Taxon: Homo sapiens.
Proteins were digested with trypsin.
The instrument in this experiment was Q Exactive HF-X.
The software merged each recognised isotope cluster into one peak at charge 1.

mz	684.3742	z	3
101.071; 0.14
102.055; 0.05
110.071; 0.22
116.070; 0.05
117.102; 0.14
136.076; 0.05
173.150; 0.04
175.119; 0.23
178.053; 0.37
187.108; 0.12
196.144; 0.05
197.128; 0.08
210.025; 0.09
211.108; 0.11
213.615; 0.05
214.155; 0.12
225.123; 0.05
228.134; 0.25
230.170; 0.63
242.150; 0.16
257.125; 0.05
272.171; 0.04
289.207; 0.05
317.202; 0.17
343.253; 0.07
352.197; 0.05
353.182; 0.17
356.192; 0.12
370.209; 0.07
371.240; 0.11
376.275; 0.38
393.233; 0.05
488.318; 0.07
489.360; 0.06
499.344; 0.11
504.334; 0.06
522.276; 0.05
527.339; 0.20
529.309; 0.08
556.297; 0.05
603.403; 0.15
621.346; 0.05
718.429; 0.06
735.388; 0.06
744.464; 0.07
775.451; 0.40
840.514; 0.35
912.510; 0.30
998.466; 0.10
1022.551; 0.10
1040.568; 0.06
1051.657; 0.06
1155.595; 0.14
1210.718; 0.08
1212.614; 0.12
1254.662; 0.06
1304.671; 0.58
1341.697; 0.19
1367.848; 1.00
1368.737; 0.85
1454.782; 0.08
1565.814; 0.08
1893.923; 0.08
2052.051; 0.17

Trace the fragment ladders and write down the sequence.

Precursor m/z = 684.3742, charge = 3+, neutral mass = 2050.101 Da.

From the C-terminus, the y series, with water plus one proton (19.018) as its origin:
y1 376.275: +357.257 = K(+229.16)
y2 489.360: +113.085 = L/I
y3 603.403: +114.043 = N
y4 718.429: +115.026 = D
y5 775.451: +57.022 = G
y6 912.510: +137.059 = H
y7 1040.568: +128.058 = Q
y8 1155.595: +115.027 = D
y9 1254.662: +99.067 = V
y10 1341.697: +87.035 = S
y11 1454.782: +113.085 = L/I
Interval from the last y ion to the full peptide (MH+): 596.33 = an unresolved gap

Here is the b series, read from the N-terminus and starting from a proton (1.007):
b2 228.134: +227.127 = maybe A + R, or L/I + N, or Q + V; order not shown
b3 356.192: +128.058 = Q

Joining the ladders at b 356.192 and y 1454.782: 241.14 = maybe L/I + Q; order not shown

Partial sequence: [227.127 Da]Q[241.14 Da]LSVDQHGDNLK[+229.1629]. I and L are not distinguished.

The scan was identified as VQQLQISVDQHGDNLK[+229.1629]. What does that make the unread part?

- VQ: calculated 227.127, observed 227.127
- LQ: calculated 241.143, observed 241.14
Total: 2050.101 Da calculated, 2050.101 Da from the precursor.

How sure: confident
Peak identities:
* 101.071 = Q immonium
* 110.071 = H immonium
* 211.108 = b2-NH3
* 228.134 = b2
* 230.170 = whole tag
* 356.192 = b3
* 370.209 = int(QQL)
* 376.275 = y1
* 489.360 = y2
* 603.403 = y3
* 718.429 = y4
* 775.451 = y5
* 912.510 = y6
* 1022.551 = y7-H2O
* 1040.568 = y7
* 1155.595 = y8
* 1254.662 = y9
* 1341.697 = y10
* 1454.782 = y11
* 1565.814 = y12-NH3